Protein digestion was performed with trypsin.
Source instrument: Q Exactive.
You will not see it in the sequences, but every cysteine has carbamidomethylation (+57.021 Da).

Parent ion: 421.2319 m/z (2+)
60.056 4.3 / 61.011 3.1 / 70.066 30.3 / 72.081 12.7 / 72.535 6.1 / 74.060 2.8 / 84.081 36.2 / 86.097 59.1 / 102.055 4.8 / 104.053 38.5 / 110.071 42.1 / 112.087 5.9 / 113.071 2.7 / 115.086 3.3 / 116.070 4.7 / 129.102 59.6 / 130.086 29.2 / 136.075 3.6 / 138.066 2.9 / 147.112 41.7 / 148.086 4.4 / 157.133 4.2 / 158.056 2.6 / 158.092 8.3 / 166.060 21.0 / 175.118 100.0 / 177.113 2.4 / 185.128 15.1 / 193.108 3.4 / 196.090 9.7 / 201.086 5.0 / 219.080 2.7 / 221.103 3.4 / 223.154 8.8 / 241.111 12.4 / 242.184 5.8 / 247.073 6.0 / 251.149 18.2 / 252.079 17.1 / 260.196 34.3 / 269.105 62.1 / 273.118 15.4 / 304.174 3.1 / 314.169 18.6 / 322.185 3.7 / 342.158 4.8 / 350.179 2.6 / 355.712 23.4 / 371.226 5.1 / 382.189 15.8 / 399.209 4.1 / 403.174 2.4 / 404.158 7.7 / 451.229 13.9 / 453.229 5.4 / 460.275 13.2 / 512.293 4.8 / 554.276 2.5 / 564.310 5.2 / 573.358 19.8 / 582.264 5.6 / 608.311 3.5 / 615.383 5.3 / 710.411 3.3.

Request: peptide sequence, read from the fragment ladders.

Since the precursor at m/z 421.2319 has charge 2+, its neutral mass is 840.449 Da.

y ladder, starting at 19.018 for water plus a proton, read from the C-terminus:
y1 147.112: +128.094 = K
y2 260.196: +113.084 = L/I
y4 460.275: +200.079 = tentatively A + E, order unknown
y5 573.358: +113.083 = L/I
y6 710.411: +137.053 = H
Interval from the last y ion to the full peptide (MH+): 131.05 = M

b ladder, starting at 1.007 for a proton, read from the N-terminus:
b2 269.105: +268.098 = tentatively H + M, order unknown
b3 382.189: +113.084 = L/I
b4 453.229: +71.040 = A
b5 582.264: +129.035 = E
Delta (MH+ - H2O - last b): 241.18 = tentatively K + L/I, order unknown

The peptide matched here is MHLAELK; its mass is calculated as 840.453 Da. The masses do not tell L from I, so that choice is not read from the ladders.

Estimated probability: 99%
Annotation: 269.105 [b(2)]; 129.102 [y(1)-H2O]; 86.097 [imm L/I]; 110.071 [imm H]; 147.112 [y(1)]; 104.053 [imm M]; 84.081 [imm K-NH3]; 260.196 [y(2)]; 130.086 [y(1)-NH3]; 355.712 [y(6)(2+)]; 573.358 [y(5)]; 314.169 [LAE internal]; 251.149 [HL internal]; 382.189 [b(3)]; 185.128 [LA internal]; 451.229 [HLAE internal]; 460.275 [y(4)]; 241.111 [a(2)]; 223.154 [HL-CO internal]; 242.184 [y(2)-H2O]; 582.264 [b(5)]; 453.229 [b(4)]; 371.226 [y(3)-H2O]; 201.086 [AE internal]; 102.055 [imm E]; 157.133 [LA-CO internal]; 322.185 [HLA internal]; 710.411 [y(6)]; 554.276 [a(5)]